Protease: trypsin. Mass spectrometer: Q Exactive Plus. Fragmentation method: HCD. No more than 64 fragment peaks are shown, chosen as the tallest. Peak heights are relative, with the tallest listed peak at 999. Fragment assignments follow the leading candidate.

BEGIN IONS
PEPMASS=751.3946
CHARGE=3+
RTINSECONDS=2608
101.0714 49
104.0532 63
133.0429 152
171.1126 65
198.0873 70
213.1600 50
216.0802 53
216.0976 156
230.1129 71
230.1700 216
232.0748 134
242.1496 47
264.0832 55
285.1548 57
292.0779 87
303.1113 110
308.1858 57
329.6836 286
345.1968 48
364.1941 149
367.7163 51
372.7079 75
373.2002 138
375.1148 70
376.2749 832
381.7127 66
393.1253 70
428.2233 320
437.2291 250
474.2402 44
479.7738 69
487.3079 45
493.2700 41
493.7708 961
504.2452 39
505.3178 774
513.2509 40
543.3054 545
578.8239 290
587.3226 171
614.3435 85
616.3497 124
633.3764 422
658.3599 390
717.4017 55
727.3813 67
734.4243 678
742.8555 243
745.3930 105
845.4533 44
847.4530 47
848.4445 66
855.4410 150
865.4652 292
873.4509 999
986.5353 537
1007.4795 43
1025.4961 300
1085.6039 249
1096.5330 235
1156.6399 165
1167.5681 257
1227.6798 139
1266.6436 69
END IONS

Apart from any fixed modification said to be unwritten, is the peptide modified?
Yes. What should be reported: a TMT 6/10/11-plex tag on the N-terminus, carbamidomethylation on C11 and a TMT 6/10/11-plex tag on K16.

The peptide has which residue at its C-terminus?
Lysine (K)

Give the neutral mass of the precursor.
That works out to 2251.162 Da: (m/z − 1.00728) × 3.

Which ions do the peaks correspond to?
376.27 -> y1, 505.32 -> y2, 633.38 -> y3, 734.42 -> y4, 367.72 -> y4 2+, 865.47 -> y5, 1025.50 -> y6, 513.25 -> y6 2+, 1096.53 -> y7, 1167.57 -> y8, 1266.64 -> y9, 345.20 -> b1, 474.24 -> b2, 587.32 -> b3, 658.36 -> b4, 745.39 -> b5, 873.45 -> b6, 986.54 -> b7, 1085.60 -> b8, 1156.64 -> b9, 1227.68 -> b10, 487.31 -> y2-H2O, 616.35 -> y3-NH3, 308.19 -> y3-H2O 2+, 717.40 -> y4-NH3, 847.45 -> y5-H2O, 848.44 -> y5-NH3, 1007.48 -> y6-H2O, 504.25 -> y6-H2O 2+, 727.38 -> b5-H2O, 855.44 -> b6-H2O, 845.45 -> a6, 171.11 -> internal VA, 198.09 -> internal SQ-H2O, 213.16 -> internal IV, 216.10 -> internal SQ, 230.11 -> internal TQ, 232.07 -> internal AC(cam), 242.15 -> internal QI, 264.08 -> internal C(cam)M-CO, 292.08 -> internal C(cam)M, 303.11 -> internal AAC(cam), 375.11 -> internal C(cam)MT-H2O, 393.13 -> internal C(cam)MT, 101.07 -> Q immonium, 104.05 -> M immonium, 133.04 -> C(cam) immonium, 230.17 -> cleaved tag

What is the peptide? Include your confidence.
(tmt)-DELASQIVAAC(cam)MTQEK(tmt)
Estimated confidence: very high